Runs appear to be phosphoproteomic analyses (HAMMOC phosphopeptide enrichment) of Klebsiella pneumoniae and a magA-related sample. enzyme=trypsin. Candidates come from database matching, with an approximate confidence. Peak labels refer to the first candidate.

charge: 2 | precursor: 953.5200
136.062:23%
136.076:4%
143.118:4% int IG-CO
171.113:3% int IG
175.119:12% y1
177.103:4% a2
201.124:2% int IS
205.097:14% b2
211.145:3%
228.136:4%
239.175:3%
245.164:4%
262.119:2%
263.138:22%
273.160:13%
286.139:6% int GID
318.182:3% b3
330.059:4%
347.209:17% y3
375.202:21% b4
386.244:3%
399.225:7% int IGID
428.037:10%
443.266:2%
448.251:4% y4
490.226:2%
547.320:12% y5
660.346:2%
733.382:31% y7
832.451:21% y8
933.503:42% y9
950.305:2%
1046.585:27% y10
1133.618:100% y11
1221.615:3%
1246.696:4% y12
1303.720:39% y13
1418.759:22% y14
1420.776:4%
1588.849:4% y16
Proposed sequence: GFIGIDGISLTVGEVTATR
Match confidence: 0.99
Modifications: none
Error: +2.5 ppm
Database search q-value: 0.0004
Neutral mass: 1905.025 Da
Order not fixed by the main ion series: G1-F2, G13-E14, A17-T18